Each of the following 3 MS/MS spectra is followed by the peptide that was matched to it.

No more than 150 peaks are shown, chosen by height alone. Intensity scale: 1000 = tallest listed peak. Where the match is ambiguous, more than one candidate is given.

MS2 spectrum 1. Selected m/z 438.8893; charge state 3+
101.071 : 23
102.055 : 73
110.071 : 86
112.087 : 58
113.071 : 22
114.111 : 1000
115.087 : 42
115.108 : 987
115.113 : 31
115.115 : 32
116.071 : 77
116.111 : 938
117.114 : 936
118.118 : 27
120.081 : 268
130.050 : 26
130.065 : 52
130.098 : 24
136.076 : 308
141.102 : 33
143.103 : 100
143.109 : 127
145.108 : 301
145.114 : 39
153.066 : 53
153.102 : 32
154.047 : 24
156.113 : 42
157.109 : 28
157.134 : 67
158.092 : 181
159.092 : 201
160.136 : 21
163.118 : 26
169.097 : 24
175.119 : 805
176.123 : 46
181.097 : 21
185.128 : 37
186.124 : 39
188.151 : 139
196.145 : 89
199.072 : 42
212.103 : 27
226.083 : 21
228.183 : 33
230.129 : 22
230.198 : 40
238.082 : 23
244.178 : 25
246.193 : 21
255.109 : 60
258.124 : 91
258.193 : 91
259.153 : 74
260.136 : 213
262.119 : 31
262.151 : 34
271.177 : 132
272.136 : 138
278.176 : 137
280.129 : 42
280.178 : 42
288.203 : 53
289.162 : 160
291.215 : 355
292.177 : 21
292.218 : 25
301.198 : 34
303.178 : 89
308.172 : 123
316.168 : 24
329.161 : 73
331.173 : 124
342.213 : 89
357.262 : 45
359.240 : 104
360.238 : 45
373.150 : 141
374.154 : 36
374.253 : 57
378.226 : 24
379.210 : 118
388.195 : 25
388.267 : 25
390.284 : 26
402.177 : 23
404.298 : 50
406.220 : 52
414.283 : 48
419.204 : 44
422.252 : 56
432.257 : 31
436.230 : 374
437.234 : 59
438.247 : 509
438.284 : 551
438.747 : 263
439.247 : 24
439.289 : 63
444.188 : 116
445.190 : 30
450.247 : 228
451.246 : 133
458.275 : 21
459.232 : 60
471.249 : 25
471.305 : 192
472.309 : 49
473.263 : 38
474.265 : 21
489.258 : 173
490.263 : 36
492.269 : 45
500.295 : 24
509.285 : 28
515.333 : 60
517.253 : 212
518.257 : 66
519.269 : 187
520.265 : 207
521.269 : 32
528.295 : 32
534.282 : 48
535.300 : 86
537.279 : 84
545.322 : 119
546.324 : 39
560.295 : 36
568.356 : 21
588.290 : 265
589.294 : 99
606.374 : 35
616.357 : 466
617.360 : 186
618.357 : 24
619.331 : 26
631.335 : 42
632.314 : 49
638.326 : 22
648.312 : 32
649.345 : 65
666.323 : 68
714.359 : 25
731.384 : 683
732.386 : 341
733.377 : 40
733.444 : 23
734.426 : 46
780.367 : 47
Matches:
* (itraq4)-YAASENVFNR (confident)
Interpreted peaks: 175.119 (y1); 289.162 (y2); 436.230 (y3); 535.300 (y4); 649.345 (y5); 308.172 (b1); 379.210 (b2); 450.247 (b3); 537.279 (b4); 666.323 (b5); 780.367 (b6); 157.109 (y1-H2O); 158.092 (y1-NH3); 272.136 (y2-NH3); 419.204 (y3-NH3); 632.314 (y5-NH3); 519.269 (b4-H2O); 648.312 (b5-H2O); 280.178 (a1); 422.252 (a3); 509.285 (a4); 638.326 (a5); 102.055 (imm. E); 112.087 (imm. R-NH3); 120.081 (imm. F); 136.076 (imm. Y); 145.108 (intact tag); 114.111 (tag reporter); 115.108 (tag reporter); 115.113 (tag reporter); 115.115 (tag reporter); 116.111 (tag reporter); 117.114 (tag reporter); 118.118 (tag reporter isotope); 176.123 (y1 isotope); 437.234 (y3 isotope); 451.246 (b3 isotope)

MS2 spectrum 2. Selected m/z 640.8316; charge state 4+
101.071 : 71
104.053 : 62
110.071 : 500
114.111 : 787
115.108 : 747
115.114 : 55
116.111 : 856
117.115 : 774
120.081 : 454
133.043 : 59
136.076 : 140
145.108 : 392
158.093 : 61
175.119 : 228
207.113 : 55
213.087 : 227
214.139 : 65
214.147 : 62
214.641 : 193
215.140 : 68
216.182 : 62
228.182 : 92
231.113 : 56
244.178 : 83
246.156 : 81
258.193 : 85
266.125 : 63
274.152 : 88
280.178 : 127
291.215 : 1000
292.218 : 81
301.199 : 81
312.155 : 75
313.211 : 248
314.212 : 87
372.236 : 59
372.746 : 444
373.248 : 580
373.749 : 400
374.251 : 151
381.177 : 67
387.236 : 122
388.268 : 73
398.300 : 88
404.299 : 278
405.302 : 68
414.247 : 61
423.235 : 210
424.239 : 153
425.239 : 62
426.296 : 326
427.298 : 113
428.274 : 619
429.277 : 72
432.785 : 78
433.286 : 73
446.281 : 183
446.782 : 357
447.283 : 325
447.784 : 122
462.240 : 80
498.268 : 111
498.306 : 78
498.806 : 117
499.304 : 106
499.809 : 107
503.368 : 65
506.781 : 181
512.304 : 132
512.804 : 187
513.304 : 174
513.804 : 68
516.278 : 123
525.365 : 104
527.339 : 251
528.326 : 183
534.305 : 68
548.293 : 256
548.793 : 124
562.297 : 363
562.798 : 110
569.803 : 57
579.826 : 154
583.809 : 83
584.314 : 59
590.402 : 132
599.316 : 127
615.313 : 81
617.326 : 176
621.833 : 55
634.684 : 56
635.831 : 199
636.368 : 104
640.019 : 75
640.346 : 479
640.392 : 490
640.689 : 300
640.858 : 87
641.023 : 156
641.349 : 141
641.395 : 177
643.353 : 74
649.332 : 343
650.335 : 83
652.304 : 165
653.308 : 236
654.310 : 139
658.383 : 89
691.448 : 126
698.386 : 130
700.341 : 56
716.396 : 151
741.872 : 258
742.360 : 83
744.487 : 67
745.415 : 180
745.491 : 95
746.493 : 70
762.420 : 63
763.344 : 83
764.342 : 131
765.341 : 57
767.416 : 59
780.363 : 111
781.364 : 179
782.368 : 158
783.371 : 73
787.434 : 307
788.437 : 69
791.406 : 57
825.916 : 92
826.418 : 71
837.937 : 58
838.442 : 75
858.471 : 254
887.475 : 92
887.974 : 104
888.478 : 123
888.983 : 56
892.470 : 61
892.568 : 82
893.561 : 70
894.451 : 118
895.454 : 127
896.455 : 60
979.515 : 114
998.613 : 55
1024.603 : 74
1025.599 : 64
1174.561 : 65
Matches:
* (itraq4)-ELETVAAHQFPDVSFSMVHK(itraq4) (confident)
Interpreted peaks: 291.215 (y1); 428.274 (y2); 214.641 (y2++); 527.339 (y3); 658.383 (y4); 745.415 (y5); 979.515 (y7); 274.152 (b1); 387.236 (b2); 516.278 (b3); 617.326 (b4); 716.396 (b5); 787.434 (b6); 858.471 (b7); 498.268 (b8++); 562.297 (b9++); 635.831 (b10++); 741.872 (b12++); 791.406 (b13++); 599.316 (b4-H2O); 698.386 (b5-H2O); 825.916 (b14-H2O++); 246.156 (a1); 312.155 (int PDV); 101.071 (imm. Q); 104.053 (imm. M); 110.071 (imm. H); 120.081 (imm. F); 145.108 (intact tag); 114.111 (tag reporter); 115.108 (tag reporter); 115.114 (tag reporter); 116.111 (tag reporter); 117.115 (tag reporter); 215.140 (y2++ isotope); 292.218 (y1 isotope); 429.277 (y2 isotope); 562.798 (b9++ isotope); 788.437 (b6 isotope); 826.418 (b14-H2O++ isotope)

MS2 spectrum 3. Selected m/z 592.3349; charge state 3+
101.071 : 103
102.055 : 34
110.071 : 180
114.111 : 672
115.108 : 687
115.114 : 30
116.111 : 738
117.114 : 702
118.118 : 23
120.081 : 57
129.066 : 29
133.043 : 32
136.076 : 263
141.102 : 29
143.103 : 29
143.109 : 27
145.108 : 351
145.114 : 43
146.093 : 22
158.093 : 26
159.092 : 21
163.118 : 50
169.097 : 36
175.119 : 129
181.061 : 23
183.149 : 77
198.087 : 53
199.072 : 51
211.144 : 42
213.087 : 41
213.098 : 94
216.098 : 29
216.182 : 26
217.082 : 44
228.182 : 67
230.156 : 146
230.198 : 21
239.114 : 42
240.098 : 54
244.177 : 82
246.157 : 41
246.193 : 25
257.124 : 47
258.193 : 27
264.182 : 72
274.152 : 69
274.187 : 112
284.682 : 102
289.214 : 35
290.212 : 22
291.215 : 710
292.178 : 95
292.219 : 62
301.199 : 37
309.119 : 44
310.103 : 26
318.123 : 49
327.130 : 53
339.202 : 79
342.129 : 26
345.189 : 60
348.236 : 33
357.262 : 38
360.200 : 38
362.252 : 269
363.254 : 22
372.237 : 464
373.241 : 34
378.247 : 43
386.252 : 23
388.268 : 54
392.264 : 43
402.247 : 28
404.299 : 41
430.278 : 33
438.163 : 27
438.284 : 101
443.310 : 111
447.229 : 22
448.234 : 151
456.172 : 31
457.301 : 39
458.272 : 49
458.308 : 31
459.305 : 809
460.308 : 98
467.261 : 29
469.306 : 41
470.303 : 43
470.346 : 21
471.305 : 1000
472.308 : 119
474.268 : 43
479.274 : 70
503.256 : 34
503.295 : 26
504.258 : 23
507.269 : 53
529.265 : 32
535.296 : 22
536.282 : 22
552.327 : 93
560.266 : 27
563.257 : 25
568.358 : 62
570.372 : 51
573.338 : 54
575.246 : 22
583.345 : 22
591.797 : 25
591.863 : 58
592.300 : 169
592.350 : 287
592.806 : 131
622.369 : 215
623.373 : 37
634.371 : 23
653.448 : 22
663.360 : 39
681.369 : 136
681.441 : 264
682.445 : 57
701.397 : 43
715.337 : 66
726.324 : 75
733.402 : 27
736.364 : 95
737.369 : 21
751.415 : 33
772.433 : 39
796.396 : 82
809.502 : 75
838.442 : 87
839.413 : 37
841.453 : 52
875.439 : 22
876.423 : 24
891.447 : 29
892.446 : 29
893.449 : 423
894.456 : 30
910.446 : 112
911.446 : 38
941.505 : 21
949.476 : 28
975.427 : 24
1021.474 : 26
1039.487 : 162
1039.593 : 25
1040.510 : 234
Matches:
* (itraq4)-VQVPIQQSEYPAK(itraq4) (confident)
Interpreted peaks: 291.215 (y1); 362.252 (y2); 459.305 (y3); 230.156 (y3++); 622.369 (y4); 751.415 (y5); 838.442 (y6); 244.177 (b1); 372.237 (b2); 471.305 (b3); 568.358 (b4); 681.441 (b5); 809.502 (b6); 274.187 (y1-NH3); 733.402 (y5-H2O); 949.476 (y7-NH3); 216.182 (a1); 443.310 (a3); 653.448 (a5); 141.102 (int PA-CO); 169.097 (int PA); 183.149 (int PI-CO); 198.087 (int QS-H2O); 199.072 (int SE-H2O); 211.144 (int PI); 216.098 (int QS); 217.082 (int SE); 257.124 (int QQ); 339.202 (int PIQ); 467.261 (int PIQQ); 101.071 (imm. Q); 102.055 (imm. E); 136.076 (imm. Y); 145.108 (intact tag); 114.111 (tag reporter); 115.108 (tag reporter); 115.114 (tag reporter); 116.111 (tag reporter); 117.114 (tag reporter); 118.118 (tag reporter isotope); 292.219 (y1 isotope); 363.254 (y2 isotope); 373.241 (b2 isotope); 460.308 (y3 isotope); 472.308 (b3 isotope); 623.373 (y4 isotope); 682.445 (b5 isotope)

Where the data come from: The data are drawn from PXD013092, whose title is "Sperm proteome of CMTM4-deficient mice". organism=Mus musculus. Experimental condition: material: sperm; itraq mix: Cmtm4 knockout and wild type. Protease used: trypsin. Note that the instrument was Q Exactive.